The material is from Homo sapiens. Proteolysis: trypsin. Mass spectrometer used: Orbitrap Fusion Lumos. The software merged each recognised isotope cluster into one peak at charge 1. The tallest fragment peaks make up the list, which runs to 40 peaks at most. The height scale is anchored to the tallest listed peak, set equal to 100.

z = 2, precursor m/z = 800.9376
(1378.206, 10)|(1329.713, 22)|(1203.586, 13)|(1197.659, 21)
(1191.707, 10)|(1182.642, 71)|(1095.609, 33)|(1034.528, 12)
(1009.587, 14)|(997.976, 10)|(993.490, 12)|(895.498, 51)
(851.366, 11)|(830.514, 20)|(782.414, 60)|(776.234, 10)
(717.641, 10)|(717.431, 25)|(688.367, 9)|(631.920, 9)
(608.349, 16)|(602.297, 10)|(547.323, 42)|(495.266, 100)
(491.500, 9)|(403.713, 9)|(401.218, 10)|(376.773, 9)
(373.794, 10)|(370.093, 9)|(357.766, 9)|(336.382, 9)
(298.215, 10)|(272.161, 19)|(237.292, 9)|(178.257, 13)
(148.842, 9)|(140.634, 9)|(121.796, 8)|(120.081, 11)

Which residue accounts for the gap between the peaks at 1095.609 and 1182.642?
The step is 87.033; serine (S) has residue mass 87.032 and matches it.

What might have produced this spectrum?
SALFSSLLSSLPQDK[+8.0142] (0.99)

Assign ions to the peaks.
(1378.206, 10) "unassigned"|(1329.713, 22) "y12+"|(1203.586, 13) "unassigned"|(1197.659, 21) "unassigned"
(1191.707, 10) "unassigned"|(1182.642, 71) "y11+"|(1095.609, 33) "y10+"|(1034.528, 12) "unassigned"
(1009.587, 14) "unassigned"|(997.976, 10) "unassigned"|(993.490, 12) "unassigned"|(895.498, 51) "y8+"
(851.366, 11) "unassigned"|(830.514, 20) "unassigned"|(782.414, 60) "y7+"|(776.234, 10) "unassigned"
(717.641, 10) "unassigned"|(717.431, 25) "unassigned"|(688.367, 9) "b7-H2O+"|(631.920, 9) "unassigned"
(608.349, 16) "y5+"|(602.297, 10) "unassigned"|(547.323, 42) "unassigned"|(495.266, 100) "y4+"
(491.500, 9) "unassigned"|(403.713, 9) "unassigned"|(401.218, 10) "b4-H2O+"|(376.773, 9) "unassigned"
(373.794, 10) "unassigned"|(370.093, 9) "unassigned"|(357.766, 9) "unassigned"|(336.382, 9) "unassigned"
(298.215, 10) "unassigned"|(272.161, 19) "b3+"|(237.292, 9) "unassigned"|(178.257, 13) "unassigned"
(148.842, 9) "unassigned"|(140.634, 9) "unassigned"|(121.796, 8) "unassigned"|(120.081, 11) "imm. F"

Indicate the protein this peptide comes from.
Beta/gamma crystallin domain-containing protein 1 (CRYBG1, Q9Y4K1), residues 1240 to 1254.

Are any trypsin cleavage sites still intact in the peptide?
Zero.

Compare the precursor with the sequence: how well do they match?
Computed m/z 800.9372, giving +0.4 ppm error.